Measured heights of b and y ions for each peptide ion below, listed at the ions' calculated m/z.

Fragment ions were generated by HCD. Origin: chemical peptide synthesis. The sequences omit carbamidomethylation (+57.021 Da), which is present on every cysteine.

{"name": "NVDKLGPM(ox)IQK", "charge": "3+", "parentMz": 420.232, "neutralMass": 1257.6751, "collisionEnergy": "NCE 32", "mz_array": [147.113,214.119,275.171,316.675,345.186,388.255,401.728,465.776,523.289,535.291,572.823,632.344,689.365,802.449], "intensity_array": [78,17,29,37,11,28,6,27,48,24,4,36,100,44], "ann": ["y(1)+","b(2)+","y(2)+","y(5)++","y(6)++","y(3)+","y(7)++","y(8)++","y(9)++","y(4)+","y(10)++","y(5)+","y(6)+","y(7)+"]}

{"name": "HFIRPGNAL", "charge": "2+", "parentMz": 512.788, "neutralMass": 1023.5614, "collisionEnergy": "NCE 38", "mz_array": [132.102,203.139,285.135,317.182,398.219,411.722,447.241,471.256,554.320,627.357,708.394,740.441,822.437,887.510,893.474], "intensity_array": [9,3,32,1,4,8,3,20,4,20,1,66,7,100,2], "ann": ["y(1)+","y(2)+","b(2)+","y(3)+","b(3)+","b(7)++","b(8)++","y(5)+","b(4)+","y(6)+","b(6)+","y(7)+","b(7)+","y(8)+","b(8)+"]}

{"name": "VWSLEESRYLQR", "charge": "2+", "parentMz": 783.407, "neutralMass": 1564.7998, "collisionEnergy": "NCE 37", "mz_array": [175.119,286.155,303.178,373.187,411.733,416.262,476.254,540.775,579.325,597.317,615.314,632.322,640.833,733.873,822.458,951.501,987.489,1080.543,1150.553,1193.627,1263.637,1280.659,1391.695], "intensity_array": [84,57,11,29,44,9,23,5,23,11,3,2,18,26,7,4,10,6,3,3,100,16,18], "ann": ["y(1)+","b(2)+","y(2)+","b(3)+","y(6)++","y(3)+","y(7)++","y(8)++","y(4)+","y(9)++","b(5)+","b(10)++","y(10)++","y(11)++","y(6)+","y(7)+","b(8)+","y(8)+","b(9)+","y(9)+","b(10)+","y(10)+","b(11)+"]}

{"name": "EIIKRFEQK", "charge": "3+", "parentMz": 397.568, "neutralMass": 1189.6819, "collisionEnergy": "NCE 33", "mz_array": [147.113,243.134,275.171,354.195,418.243,458.766,474.785,522.795,531.327,551.282,707.383,835.478], "intensity_array": [77,8,11,24,100,15,80,33,16,11,41,26], "ann": ["y(1)+","b(2)+","y(2)+","y(5)++","y(6)++","b(7)++","y(7)++","b(8)++","y(8)++","y(4)+","y(5)+","y(6)+"]}

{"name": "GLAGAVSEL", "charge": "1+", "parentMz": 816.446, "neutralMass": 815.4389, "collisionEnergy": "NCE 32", "mz_array": [132.102,171.113,242.150,261.145,299.171,348.177,370.208,447.245,469.277,518.282,556.309,646.341,685.352], "intensity_array": [1,13,11,8,41,18,100,10,31,1,8,3,5], "ann": ["y(1)+","b(2)+","b(3)+","y(2)+","b(4)+","y(3)+","b(5)+","y(4)+","b(6)+","y(5)+","b(7)+","y(7)+","b(8)+"]}

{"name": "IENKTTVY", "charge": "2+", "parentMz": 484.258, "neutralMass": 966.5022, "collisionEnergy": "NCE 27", "mz_array": [182.081,243.134,281.150,344.187,357.177,363.195,393.721,483.245,485.272,586.320,611.340,687.367,725.383,786.436,854.425], "intensity_array": [100,40,9,8,4,2,4,2,6,6,9,31,71,43,49], "ann": ["y(1)+","b(2)+","y(2)+","b(6)++","b(3)+","y(6)++","b(7)++","y(4)+","b(4)+","b(5)+","y(5)+","b(6)+","y(6)+","b(7)+","y(7)+"]}

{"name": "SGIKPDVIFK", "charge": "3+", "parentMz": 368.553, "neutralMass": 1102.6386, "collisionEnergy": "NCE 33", "mz_array": [145.061,147.113,204.136,258.145,294.181,299.663,359.710,386.240,407.265,423.758,483.293,506.334,508.811,598.320,621.361,697.388,718.413,846.508], "intensity_array": [21,69,8,7,82,5,13,3,35,27,4,19,12,31,8,14,100,17], "ann": ["b(2)+","y(1)+","y(3)++","b(3)+","y(2)+","b(6)++","y(6)++","b(4)+","y(3)+","y(7)++","b(5)+","y(4)+","y(9)++","b(6)+","y(5)+","b(7)+","y(6)+","y(7)+"]}

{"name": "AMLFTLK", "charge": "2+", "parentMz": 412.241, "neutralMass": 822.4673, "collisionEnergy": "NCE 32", "mz_array": [147.113,203.085,260.197,316.169,361.245,508.313,621.397,752.438], "intensity_array": [34,39,37,1,51,54,100,18], "ann": ["y(1)+","b(2)+","y(2)+","b(3)+","y(3)+","y(4)+","y(5)+","y(6)+"]}

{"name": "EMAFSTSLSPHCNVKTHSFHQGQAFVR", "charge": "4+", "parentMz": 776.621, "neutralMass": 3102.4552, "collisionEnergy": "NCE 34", "mz_array": [175.119,261.090,274.187,332.127,421.256,471.749,479.196,492.293,588.799,639.316,657.329,677.373,685.003,707.852,717.354,746.364,771.900,784.059,805.432,813.070,846.752,875.763,924.786,942.490,958.471,1027.000,1075.527,1089.559,1119.043,1175.585,1176.591,1219.101,1313.650,1414.698], "intensity_array": [49,59,8,39,7,23,7,8,17,13,26,56,59,17,86,23,17,12,60,20,41,42,13,56,56,35,100,26,33,11,42,16,26,18], "ann": ["y(1)+","b(2)+","y(2)+","b(3)+","y(3)+","y(8)++","b(4)+","y(4)+","y(10)++","y(16)+++","y(11)++","y(6)+","y(17)+++","y(12)++","y(18)+++","y(19)+++","y(13)++","y(20)+++","y(7)+","y(21)+++","y(22)+++","y(23)+++","y(24)+++","y(8)+","y(16)++","y(17)++","y(18)++","y(9)+","y(19)++","y(20)++","y(10)+","y(21)++","y(11)+","y(12)+"]}

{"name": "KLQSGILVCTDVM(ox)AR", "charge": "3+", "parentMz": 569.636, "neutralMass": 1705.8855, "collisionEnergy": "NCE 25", "mz_array": [175.119,354.671,370.737,393.191,420.271,434.686,484.220,492.260,607.287,627.382,708.334,733.361,740.466,839.535,868.365,967.434], "intensity_array": [4,5,5,6,8,26,7,17,27,37,56,100,91,44,54,6], "ann": ["y(1)+","y(6)++","b(7)++","y(3)+","b(8)++","y(7)++","y(8)++","y(4)+","y(5)+","b(6)+","y(6)+","y(13)++","b(7)+","b(8)+","y(7)+","y(8)+"]}